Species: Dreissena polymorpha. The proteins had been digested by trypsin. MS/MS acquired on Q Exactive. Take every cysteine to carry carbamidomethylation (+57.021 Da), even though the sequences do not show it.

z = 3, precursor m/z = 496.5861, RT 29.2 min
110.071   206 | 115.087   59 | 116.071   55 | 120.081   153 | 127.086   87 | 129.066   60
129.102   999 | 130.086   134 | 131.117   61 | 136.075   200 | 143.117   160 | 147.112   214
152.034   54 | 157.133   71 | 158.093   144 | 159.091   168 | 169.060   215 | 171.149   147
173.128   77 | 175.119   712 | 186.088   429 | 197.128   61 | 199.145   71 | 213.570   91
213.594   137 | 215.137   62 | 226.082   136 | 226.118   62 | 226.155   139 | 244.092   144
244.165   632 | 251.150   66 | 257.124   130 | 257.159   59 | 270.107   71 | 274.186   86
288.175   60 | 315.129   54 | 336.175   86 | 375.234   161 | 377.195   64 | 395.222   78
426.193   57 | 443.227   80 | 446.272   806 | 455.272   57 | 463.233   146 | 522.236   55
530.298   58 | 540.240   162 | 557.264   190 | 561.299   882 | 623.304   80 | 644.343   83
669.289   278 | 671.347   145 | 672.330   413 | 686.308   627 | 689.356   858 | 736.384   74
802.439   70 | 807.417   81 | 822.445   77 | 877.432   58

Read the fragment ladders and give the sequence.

Neutral mass 1486.736 Da (precursor m/z 496.5861, 3+).

y ladder (C-terminus first), start = water + proton (19.018):
y1 175.119: +156.101 = R
y2 274.186: +99.067 = V
y3 375.234: +101.048 = T
y4 446.272: +71.038 = A
y5 561.299: +115.027 = D
y6 689.356: +128.057 = Q
y7 802.439: +113.083 = L/I
From the last y ion to the whole peptide (MH+): 685.30 = a gap of unknown composition

b ions, from the N-terminus, starting at a proton (1.007):
b(n) 443.227: +442.220 = a gap of unknown composition
b(n) 557.264: +114.037 = N
b(n) 686.308: +129.044 = E

Reading, N- to C-terminus: [gap 442.220]NELQDATVR (unresolved stretches are given as masses). Mass does not tell L from I, so L stands for either.

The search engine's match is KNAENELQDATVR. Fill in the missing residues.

- KNAE: calculated 442.218, observed 442.220
The whole peptide comes to 1486.738 Da, against 1486.736 measured.

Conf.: confident, 99%
Assigned peaks: y1-NH3 158.093 | y1 175.119 | internal NA 186.088 | internal EN-H2O 226.082 | b2-NH3 226.118 | internal EN 244.092 | y2-NH3 257.159 | y2 274.186 | internal NAE 315.129 | y6-H2O^2+ 336.175 | y3 375.234 | b4-NH3 426.193 | b4 443.227 | y4 446.272 | b5-NH3 540.240 | b5 557.264 | y5 561.299 | y11^2+ 623.304 | b6-NH3 669.289 | y6-H2O 671.347 | y6-NH3 672.330 | b6 686.308 | y6 689.356 | y7 802.439